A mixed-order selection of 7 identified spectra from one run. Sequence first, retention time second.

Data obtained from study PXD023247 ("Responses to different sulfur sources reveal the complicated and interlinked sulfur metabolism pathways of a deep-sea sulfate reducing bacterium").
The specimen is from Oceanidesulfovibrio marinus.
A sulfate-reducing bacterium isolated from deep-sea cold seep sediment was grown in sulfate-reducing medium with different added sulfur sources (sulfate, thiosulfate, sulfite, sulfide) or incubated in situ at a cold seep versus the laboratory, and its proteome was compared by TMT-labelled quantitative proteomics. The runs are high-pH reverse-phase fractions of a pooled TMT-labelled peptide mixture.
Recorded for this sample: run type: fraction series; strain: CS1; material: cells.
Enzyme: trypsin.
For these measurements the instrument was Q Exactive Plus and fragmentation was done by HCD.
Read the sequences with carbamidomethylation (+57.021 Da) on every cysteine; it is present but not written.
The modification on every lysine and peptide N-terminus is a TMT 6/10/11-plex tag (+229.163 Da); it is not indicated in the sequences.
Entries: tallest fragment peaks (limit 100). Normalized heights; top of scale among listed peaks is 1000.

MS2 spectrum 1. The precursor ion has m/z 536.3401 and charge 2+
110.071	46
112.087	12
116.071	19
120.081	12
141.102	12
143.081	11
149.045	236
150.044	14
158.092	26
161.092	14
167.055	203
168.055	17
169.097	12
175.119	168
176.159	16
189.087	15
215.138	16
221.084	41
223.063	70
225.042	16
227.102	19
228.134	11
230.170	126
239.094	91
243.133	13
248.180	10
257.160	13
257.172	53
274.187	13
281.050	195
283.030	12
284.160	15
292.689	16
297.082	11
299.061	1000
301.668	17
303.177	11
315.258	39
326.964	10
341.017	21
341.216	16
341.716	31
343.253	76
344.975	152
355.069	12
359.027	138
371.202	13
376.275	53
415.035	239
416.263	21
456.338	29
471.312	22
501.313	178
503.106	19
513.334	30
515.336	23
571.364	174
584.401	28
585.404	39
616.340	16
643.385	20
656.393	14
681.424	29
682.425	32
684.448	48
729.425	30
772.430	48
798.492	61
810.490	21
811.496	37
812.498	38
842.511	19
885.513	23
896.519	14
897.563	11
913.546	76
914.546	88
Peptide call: LIDLNVR
Chance of being right: 0.99
Peak identities:
mz,ion
112.087,immonium R-NH3
158.092,y1-NH3
175.119,y1
230.170,tag ion
257.160,y2-NH3
274.187,y2
315.258,a1
343.253,b1
371.202,y3-NH3
456.338,b2
501.313,y4
571.364,b3
616.340,y5
684.448,b4
729.425,y6
798.492,b5
897.563,b6
Elution time: 40.1 minutes

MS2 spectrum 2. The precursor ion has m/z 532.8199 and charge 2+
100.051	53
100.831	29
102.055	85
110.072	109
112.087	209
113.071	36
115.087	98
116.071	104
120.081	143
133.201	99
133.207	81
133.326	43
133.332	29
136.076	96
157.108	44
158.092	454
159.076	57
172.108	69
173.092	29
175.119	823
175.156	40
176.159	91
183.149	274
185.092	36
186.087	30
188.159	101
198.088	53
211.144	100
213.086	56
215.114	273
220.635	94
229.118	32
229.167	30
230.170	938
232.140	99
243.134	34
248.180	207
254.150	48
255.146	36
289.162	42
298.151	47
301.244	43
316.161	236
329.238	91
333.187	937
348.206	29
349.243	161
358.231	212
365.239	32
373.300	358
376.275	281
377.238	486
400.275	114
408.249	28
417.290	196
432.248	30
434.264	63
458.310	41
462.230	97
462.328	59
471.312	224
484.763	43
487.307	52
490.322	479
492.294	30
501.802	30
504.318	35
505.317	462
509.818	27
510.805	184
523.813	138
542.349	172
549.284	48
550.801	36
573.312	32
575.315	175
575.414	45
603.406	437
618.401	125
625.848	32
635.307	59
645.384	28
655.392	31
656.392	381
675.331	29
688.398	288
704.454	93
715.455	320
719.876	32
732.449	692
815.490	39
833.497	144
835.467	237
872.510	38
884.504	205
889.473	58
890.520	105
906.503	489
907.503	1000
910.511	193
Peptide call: FLLETGR
Chance of being right: 0.99
Peak identities:
mz,ion
102.055,immonium E
112.087,immonium R-NH3
120.081,immonium F
157.108,y1-H2O
158.092,y1-NH3
175.119,y1
215.114,y2-NH3
230.170,tag ion
232.140,y2
316.161,y3-NH3
333.187,y3
349.243,a1
377.238,b1
462.230,y4
462.328,a2
490.322,b2
523.813,parent-H2O^2
575.315,y5
575.414,a3
603.406,b3
688.398,y6
704.454,a4
732.449,b4
815.490,b5-H2O
833.497,b5
872.510,b6-H2O
890.520,b6
Further peaks fit a co-eluting peptide: VAAANLDPIEK, 3+, precursor 533.66. Ions: y1 376.275, b2 400.275, b3 471.312, y2 505.317, b4 542.349, y3 618.401, b5 656.392, y4 715.455, b7 884.504
Elution time: 37.3 minutes

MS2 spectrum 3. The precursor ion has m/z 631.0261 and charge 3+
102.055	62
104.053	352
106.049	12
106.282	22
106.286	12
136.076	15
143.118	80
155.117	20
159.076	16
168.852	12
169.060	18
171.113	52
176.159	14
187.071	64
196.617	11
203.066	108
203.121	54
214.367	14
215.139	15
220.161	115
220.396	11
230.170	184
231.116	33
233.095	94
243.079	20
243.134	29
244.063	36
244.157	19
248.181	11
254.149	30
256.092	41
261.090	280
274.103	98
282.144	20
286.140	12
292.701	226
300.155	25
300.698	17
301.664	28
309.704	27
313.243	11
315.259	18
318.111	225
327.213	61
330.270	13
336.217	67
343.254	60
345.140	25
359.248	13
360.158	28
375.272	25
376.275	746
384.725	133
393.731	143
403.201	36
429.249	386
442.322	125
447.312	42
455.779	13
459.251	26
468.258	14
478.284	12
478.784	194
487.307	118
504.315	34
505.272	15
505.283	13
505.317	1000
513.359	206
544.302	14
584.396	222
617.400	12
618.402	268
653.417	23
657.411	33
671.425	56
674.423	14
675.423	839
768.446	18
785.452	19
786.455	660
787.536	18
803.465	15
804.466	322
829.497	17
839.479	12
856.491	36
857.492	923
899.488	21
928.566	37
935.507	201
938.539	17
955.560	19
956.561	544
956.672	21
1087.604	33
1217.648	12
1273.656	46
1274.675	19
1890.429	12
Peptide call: LVAASDAVMEGLEK
Chance of being right: 0.99
Peak identities:
mz,ion
102.055,immonium E
104.053,immonium M
143.118,int VA-CO
159.076,int AS
171.113,int VA
187.071,int DA
203.066,int SD
203.121,int VM-CO
215.139,int LE-CO
230.170,tag ion
231.116,int VM
233.095,int ME-CO
243.079,int ME-H2O
243.134,int LE
244.157,y2-H2O^2
256.092,int ASD-H2O
261.090,int ME
274.103,int ASD
282.144,int EGL-H2O
286.140,int DAV
300.155,int EGL
300.698,y3-H2O^2
309.704,y3^2
315.259,a1
318.111,int MEG
343.254,b1
345.140,int AASD
359.248,y1-NH3
360.158,int VME
376.275,y1
393.731,y5-H2O^2
442.322,b2
459.251,y6-H2O^2
468.258,y6^2
487.307,y2-H2O
505.317,y2
513.359,b3
544.302,y8-H2O^2
584.396,b4
618.402,y3
653.417,b5-H2O
657.411,y4-H2O
671.425,b5
675.423,y4
768.446,b6-H2O
786.455,b6
804.466,y5
829.497,a7
839.479,b7-H2O
857.492,b7
928.566,a8
935.507,y6
956.561,b8
1087.604,b9
1273.656,b11
Elution time: 48.8 minutes

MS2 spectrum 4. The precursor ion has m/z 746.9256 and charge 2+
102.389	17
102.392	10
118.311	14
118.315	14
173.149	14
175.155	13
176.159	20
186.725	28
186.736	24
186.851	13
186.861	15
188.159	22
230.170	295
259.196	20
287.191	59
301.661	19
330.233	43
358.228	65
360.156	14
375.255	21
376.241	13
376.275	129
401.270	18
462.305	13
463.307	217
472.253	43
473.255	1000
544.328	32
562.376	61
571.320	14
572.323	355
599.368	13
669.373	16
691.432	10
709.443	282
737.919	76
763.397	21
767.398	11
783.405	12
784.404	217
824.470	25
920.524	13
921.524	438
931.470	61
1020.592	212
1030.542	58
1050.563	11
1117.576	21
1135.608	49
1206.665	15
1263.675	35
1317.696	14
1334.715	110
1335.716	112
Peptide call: GADVPDFVSK
Chance of being right: 0.99
Peak identities:
mz,ion
230.170,tag ion
259.196,a1
287.191,b1
330.233,a2
358.228,b2
360.156,int PDF
376.275,y1
463.307,y2
473.255,b3
544.328,a4
562.376,y3
572.323,b4
669.373,b5
691.432,y4-H2O
709.443,y4
737.919,parent-H2O^2
784.404,b6
824.470,y5
921.524,y6
931.470,b7
1020.592,y7
1030.542,b8
1117.576,b9
1135.608,y8
1206.665,y9
Elution time: 36.0 minutes

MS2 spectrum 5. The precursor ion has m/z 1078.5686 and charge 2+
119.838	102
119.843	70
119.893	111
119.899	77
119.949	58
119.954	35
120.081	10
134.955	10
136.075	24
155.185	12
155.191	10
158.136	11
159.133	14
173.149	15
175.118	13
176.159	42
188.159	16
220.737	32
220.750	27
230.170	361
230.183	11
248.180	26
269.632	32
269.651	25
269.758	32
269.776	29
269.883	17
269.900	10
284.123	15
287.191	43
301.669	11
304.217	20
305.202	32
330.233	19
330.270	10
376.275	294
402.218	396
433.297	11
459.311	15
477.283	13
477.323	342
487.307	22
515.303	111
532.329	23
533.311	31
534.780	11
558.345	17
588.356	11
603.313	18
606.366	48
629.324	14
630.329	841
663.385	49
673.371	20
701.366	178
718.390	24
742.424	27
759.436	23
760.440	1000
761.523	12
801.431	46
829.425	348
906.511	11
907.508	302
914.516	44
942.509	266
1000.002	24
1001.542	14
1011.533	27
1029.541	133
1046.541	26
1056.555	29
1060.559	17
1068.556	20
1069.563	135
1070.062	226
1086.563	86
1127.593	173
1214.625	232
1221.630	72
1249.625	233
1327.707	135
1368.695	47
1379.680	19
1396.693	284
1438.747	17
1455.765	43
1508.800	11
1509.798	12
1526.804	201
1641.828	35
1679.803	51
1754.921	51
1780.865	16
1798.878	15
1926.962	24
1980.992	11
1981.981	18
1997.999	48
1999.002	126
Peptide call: GDLDAQLSGYFPGETK
Chance of being right: 0.99
Peak identities:
mz,ion
120.081,immonium F
136.075,immonium Y
230.170,tag ion
284.123,int PGE
287.191,b1
376.275,y1
402.218,b2
459.311,y2-H2O
477.323,y2
487.307,a3
515.303,b3
588.356,y3-H2O
606.366,y3
630.329,b4
663.385,y4
673.371,a5
701.366,b5
742.424,y5-H2O
760.440,y5
801.431,a6
829.425,b6
907.508,y6
914.516,a7
942.509,b7
1001.542,a8
1011.533,b8-H2O
1029.541,b8
1068.556,b9-H2O
1069.563,parent-H2O^2
1070.062,parent-NH3^2
1086.563,b9
1127.593,y8
1214.625,y9
1221.630,a10
1249.625,b10
1327.707,y10
1368.695,a11
1396.693,b11
1438.747,y11-NH3
1455.765,y11
1508.800,y12-H2O
1509.798,y12-H2O isotope
1526.804,y12
1641.828,y13
1679.803,b14
1754.921,y14
1780.865,b15
Elution time: 44.1 minutes

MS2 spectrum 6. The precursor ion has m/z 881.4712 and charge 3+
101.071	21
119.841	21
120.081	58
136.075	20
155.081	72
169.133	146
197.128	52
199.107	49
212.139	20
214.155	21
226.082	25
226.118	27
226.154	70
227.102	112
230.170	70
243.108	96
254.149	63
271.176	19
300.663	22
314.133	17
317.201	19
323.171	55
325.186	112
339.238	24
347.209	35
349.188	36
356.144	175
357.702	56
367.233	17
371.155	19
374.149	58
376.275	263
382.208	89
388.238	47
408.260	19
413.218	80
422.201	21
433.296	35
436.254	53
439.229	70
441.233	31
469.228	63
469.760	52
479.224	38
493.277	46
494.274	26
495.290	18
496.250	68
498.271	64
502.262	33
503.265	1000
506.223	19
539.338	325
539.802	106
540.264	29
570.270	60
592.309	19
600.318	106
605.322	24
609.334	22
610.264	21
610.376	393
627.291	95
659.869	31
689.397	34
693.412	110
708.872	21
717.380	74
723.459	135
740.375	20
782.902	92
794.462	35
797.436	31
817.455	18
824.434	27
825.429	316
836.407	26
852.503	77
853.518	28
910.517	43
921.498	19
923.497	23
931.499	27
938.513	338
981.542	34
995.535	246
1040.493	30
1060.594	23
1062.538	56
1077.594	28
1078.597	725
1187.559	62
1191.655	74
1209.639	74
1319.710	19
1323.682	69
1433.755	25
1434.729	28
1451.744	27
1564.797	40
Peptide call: SADPPQIGPVQNMPEEIAYK
Chance of being right: 0.99
Peak identities:
mz,ion
101.071,immonium Q
136.075,immonium Y
155.081,int GP
169.133,int PV-CO
197.128,int PV
199.107,int PE-CO
226.118,int PQ
227.102,int PE
230.170,tag ion
243.108,int QN
254.149,int GPV
317.201,b1
323.171,int PPQ
325.186,int PVQ
356.144,int PEE
367.233,int IGPV
374.149,int QNM
376.275,y1
382.208,int GPVQ
388.238,b2
436.254,int PPQI
439.229,int PVQN
469.228,int PEEI
493.277,int PPQIG
503.265,b3
539.338,y2
539.802,y7^2
540.264,int PEEIA
570.270,int PVQNM
600.318,b4
605.322,y8^2
610.376,y3
723.459,y4
797.436,a6
824.434,y12^2
825.429,b6
852.503,y5
910.517,a7
938.513,b7
981.542,y6
995.535,b8
1060.594,y7-H2O
1078.597,y7
1191.655,b10
1209.639,y8
1319.710,b11
1323.682,y9
1433.755,b12
1451.744,y10
1564.797,b13
Elution time: 44.2 minutes

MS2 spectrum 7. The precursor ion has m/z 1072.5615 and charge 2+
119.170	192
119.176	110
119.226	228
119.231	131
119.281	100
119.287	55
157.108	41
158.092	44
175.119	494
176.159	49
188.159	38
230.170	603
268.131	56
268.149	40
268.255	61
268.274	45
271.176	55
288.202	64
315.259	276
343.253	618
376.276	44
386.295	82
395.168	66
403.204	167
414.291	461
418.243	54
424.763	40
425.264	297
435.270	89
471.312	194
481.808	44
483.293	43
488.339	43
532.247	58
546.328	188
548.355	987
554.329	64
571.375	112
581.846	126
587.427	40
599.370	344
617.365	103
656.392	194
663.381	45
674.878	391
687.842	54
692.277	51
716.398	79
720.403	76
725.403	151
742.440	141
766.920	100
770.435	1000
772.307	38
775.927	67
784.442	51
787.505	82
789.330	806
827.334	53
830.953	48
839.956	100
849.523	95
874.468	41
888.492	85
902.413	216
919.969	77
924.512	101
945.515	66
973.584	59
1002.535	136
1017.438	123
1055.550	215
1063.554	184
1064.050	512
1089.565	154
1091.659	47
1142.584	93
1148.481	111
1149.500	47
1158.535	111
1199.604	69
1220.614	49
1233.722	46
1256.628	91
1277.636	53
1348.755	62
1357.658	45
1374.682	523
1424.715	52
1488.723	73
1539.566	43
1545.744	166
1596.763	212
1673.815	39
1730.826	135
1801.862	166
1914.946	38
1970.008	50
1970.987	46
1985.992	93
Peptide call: LAGQGNPGMSGGPAGDLFLR
Chance of being right: 0.99
Peak identities:
mz,ion
157.108,y1-H2O
158.092,y1-NH3
175.119,y1
230.170,tag ion
271.176,y2-NH3
288.202,y2
315.259,a1
343.253,b1
386.295,a2
414.291,b2
418.243,y3-NH3
435.270,y3
471.312,b3
548.355,y4
571.375,a4
599.370,b4
656.392,b5
663.381,y5
687.842,y14^2
720.403,y6
742.440,a6
770.435,b6
888.492,y8
924.512,b8
945.515,y9
1002.535,y10
1055.550,b9
1063.554,parent-H2O^2
1064.050,parent-NH3^2
1089.565,y11
1142.584,b10
1199.604,b11
1220.614,y12
1256.628,b12
1277.636,y13
1357.658,y14-NH3
1374.682,y14
1424.715,b14
1488.723,y15
1545.744,y16
1596.763,b16
1673.815,y17
1730.826,y18
1801.862,y19
1970.008,b19
Elution time: 45.3 minutes